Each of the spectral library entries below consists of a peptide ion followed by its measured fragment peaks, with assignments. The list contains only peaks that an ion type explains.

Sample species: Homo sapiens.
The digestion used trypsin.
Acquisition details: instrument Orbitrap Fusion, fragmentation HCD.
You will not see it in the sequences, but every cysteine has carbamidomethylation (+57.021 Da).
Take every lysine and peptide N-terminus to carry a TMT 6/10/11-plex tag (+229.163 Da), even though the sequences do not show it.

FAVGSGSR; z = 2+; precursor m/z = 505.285
112.087 17 immonium R-NH3
120.081 19 immonium F
158.092 38 y1-NH3
175.119 73 y1
230.170 100 whole tag
245.124 21 y2-NH3
302.146 19 y3-NH3
349.243 32 a1
377.238 50 b1
420.282 12 a2
446.199 17 y5-NH3
448.275 59 b2
463.226 34 y5
496.279 69 precursor-H2O^2
547.345 62 b3
562.295 37 y6
604.366 48 b4
633.331 87 y7
663.402 13 a5
691.398 41 b5
748.419 62 b6
807.456 21 a7
835.455 45 b7
Probability: 99%

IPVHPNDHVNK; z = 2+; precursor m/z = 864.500
110.071 9 immonium H
230.170 56 whole tag
315.259 37 a1
334.187 16 int. PVH
343.254 72 b1
376.276 8 y1
490.318 22 y2
526.789 15 y7^2
539.376 20 b3
586.312 10 y8-H2O^2
589.387 9 y3
595.316 17 y8^2
648.440 12 a4
660.309 6 int. PVHPND
676.434 35 b4
693.378 73 y10^2
726.446 45 y4
841.475 7 y5
855.497 6 precursor-H2O^2
855.992 13 precursor-NH3^2
955.508 9 y6
1002.558 19 b7
1035.545 7 y7-NH3
1052.569 100 y7
1139.616 6 b8
1189.626 18 y8
1368.731 7 y10-NH3
1385.749 77 y10
Probability: 99%

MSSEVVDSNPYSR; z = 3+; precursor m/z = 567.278
102.055 7 immonium E
175.119 16 y1
215.103 5 int. VD
230.170 11 whole tag
261.637 6 y4^2
448.243 5 b2
505.239 6 y4-NH3
522.267 46 y4
535.274 11 b3
664.318 100 b4
723.343 30 y6
735.393 10 a5
763.386 65 b5
821.344 5 y7-NH3
838.370 49 y7
862.453 6 b6
937.438 18 y8
977.478 5 b7
Probability: 99%

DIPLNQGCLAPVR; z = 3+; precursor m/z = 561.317
101.071 4 immonium Q
133.043 6 immonium C(cam)
175.119 15 y1
230.170 13 whole tag
243.109 5 int. NQ
325.187 5 int. PLN
345.197 20 b1
354.214 10 y3-NH3
371.240 28 y3
430.286 12 a2
442.277 37 y4
458.281 100 b2
555.366 35 y5
640.423 10 a4
668.419 52 b4
715.393 23 y6
772.414 51 y7
782.463 21 b5
883.447 9 y8-NH3
900.473 11 y8
1014.517 7 y9
Probability: 99%

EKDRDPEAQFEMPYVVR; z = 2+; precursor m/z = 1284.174
175.119 24 y1
230.170 8 whole tag
633.373 10 y5
764.413 24 y6
831.497 33 b3
868.926 16 y14^2
902.466 6 b11^2
902.968 8 b11^2 iso1
967.987 9 b12^2
987.596 6 b4
1040.522 6 y8
1085.603 13 b5-NH3
1098.043 7 b14^2
1102.625 83 b5
1105.070 15 y16^2
1147.577 7 b15^2
1197.106 17 b16^2
1239.621 15 y10
1275.169 19 precursor-H2O^2
1275.660 100 precursor-NH3^2
1328.721 8 b7
1465.715 90 y12
1580.742 8 y13
1736.846 8 y14
1803.926 10 b11
Probability: 99%

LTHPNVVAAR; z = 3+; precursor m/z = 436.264
110.071 51 immonium H
158.092 9 y1-NH3
175.119 29 y1
184.108 12 int. PN-CO
212.103 53 int. PN
229.129 9 y2-NH3
230.170 33 whole tag
246.156 7 y2
291.184 9 b3^2
300.166 9 y3-NH3
311.171 18 int. PNV
315.259 12 a1
317.193 45 y3
343.254 35 b1
363.716 17 y7^2
396.732 25 b5^2
416.261 63 y4
416.306 11 a2
426.291 19 b2-H2O
444.301 100 b2
446.266 8 b6^2
515.330 60 y5
553.366 49 a3
563.349 13 b3-H2O
581.361 72 b3
612.347 11 y6-NH3
629.373 99 y6
726.426 45 y7
Probability: 99%